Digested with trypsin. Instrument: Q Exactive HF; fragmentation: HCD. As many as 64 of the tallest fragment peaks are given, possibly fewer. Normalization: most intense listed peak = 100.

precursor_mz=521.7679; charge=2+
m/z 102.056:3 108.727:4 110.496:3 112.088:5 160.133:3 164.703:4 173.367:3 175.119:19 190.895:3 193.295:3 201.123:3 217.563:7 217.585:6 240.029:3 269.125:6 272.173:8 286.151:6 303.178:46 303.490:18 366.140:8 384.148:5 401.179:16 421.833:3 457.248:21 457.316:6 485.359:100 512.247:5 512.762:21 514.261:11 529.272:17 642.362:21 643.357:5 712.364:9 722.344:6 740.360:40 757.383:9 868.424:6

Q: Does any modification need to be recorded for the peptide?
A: No modification to report.

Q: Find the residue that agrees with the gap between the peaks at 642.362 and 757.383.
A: Spacing 115.021 -> aspartate (D), residue mass 115.027.

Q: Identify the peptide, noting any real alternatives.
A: ERDLPEQR
How sure: 99%

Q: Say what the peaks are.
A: y2+ 303.178, b6+ 740.360, parent-H2O++ 512.762, y5+ 642.362, y7++ 457.248, y1+ 175.119, y4+ 529.272, b3+ 401.179, b4+ 514.261, y6+ 757.383, a6+ 712.364, b2-NH3+ 269.125, b7+ 868.424, b2+ 286.151, b6-H2O+ 722.344, b3-NH3+ 384.148, Imm-R-NH3 112.088, y4-NH3+ 512.247, a1+ 102.056